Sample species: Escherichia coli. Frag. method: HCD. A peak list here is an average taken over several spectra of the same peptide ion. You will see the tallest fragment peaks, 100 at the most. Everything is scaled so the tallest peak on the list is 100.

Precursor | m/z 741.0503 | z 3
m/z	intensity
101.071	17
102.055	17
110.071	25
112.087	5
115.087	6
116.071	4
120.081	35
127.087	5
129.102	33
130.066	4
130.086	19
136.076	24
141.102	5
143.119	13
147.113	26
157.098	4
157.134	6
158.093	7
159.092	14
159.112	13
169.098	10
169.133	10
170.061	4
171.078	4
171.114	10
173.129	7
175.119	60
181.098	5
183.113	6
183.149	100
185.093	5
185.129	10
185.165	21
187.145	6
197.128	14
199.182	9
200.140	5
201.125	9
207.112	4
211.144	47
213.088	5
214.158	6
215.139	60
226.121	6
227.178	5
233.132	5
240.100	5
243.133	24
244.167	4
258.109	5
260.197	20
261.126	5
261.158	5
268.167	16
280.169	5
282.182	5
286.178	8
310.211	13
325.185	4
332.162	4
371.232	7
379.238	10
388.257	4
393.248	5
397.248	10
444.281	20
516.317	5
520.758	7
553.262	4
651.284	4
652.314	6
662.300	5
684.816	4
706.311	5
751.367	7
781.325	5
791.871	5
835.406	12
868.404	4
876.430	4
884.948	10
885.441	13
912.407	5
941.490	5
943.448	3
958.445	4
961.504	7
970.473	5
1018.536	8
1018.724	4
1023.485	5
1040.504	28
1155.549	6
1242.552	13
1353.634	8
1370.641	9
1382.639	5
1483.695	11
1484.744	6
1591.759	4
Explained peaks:
  169.10 y1
  282.18 y2
  943.45 y7
  1040.50 y8
  520.76 y8(2+)
  1155.55 y9
  1242.55 y10
  1370.64 y11
  1483.70 y12
  791.87 y13(2+)
  835.41 y14(2+)
  884.95 y15(2+)
  941.49 y16(2+)
  243.13 b2
  1023.49 y8-NH3
  1353.63 y11-NH3
  876.43 y15-NH3(2+)
  215.14 a2
  268.17 internal VSV-H2O
  286.18 internal VSV
  310.21 internal PIV
  397.25 internal PIVS
  101.07 imm(Q)
  102.06 imm(E)
  120.08 imm(F)
  885.44 y15(2+) M+1
Proposed sequence: LEPIVSVLQSDPEQFEQLK with a sodium ion in place of a proton (+21.982 Da) (unlocalised)
Estimated confidence: confident, 99%